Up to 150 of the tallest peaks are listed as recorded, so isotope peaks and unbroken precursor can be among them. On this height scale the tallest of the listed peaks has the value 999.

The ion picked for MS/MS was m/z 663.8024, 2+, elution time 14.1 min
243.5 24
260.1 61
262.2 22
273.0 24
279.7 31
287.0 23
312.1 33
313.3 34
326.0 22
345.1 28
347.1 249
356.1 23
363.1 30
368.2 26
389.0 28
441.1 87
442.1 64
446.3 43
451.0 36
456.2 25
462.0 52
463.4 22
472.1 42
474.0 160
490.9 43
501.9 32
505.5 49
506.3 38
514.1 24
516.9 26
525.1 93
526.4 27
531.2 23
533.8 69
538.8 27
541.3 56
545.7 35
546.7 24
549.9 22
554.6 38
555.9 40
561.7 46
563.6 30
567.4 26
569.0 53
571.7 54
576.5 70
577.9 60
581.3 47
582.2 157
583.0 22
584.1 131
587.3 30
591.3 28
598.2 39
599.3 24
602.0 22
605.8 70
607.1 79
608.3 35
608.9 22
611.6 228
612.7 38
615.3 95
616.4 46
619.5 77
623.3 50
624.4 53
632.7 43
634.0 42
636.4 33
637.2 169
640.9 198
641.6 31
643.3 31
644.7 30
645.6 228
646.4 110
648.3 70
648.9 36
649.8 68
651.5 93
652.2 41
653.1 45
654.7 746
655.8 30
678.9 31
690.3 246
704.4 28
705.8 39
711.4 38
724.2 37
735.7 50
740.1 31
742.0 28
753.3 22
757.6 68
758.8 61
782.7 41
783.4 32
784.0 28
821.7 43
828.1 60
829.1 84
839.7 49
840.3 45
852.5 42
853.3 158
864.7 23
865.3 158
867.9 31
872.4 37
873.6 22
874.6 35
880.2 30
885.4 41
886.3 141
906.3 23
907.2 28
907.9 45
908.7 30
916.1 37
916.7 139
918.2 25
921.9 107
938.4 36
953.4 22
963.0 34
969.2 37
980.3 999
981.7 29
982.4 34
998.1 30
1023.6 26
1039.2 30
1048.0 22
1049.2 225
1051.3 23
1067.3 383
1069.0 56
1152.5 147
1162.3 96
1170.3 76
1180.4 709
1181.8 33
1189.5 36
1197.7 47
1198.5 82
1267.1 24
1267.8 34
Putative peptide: RTSEYC[Nethylmaleimide]DSLK
Chance of being right: 99%
Other candidates: n/a
Modifications: N-ethylmaleimide on C6 | Share of listed intensity explained: 39% | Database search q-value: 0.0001 | Neutral mass: 1325.590 Da | Order not shown by the fragments: R1-S3
Fragment matches: y2+ at 260.1, b3+ at 345.1, y3+ at 347.1, b4-H2O+ at 456.2, b4+ at 474.0, b5+ at 637.2, precursor-H2O++ at 654.7, y5+ at 690.3, y6+ at 853.3, b6+ at 865.3, b7+ at 980.3, y7+ at 982.4, b8+ at 1067.3, y9-H2O+ or a9+ at 1152.5, b9+ at 1180.4

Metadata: Proteins were proteolysed with trypsin. MS/MS on Orbitrap Fusion Lumos, fragmentation by CID. Fragments were measured at unit resolution, so match them within 0.5 m/z.